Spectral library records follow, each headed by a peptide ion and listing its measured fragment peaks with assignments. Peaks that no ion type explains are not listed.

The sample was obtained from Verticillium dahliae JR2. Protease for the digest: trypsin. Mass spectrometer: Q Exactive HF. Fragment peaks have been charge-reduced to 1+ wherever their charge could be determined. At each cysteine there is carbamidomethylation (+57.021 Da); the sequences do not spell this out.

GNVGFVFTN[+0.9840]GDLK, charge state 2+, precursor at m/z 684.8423
120.081 418 imm(F)
129.102 240 y1-H2O
130.087 73 y1-NH3
147.112 281 y1
155.045 90 b2-NH3
172.072 999 b2
260.196 452 y2
288.082 116 internal N[+0.9840]GD
304.167 222 internal VGF
311.135 270 b4-NH3
328.162 97 b4
432.245 394 y4
458.200 96 b5-NH3
547.276 426 y5
557.273 79 b6-NH3
648.322 528 y6
795.389 880 y7
894.453 475 y8
1041.519 125 y9
1098.538 393 y10
Confidence: 99%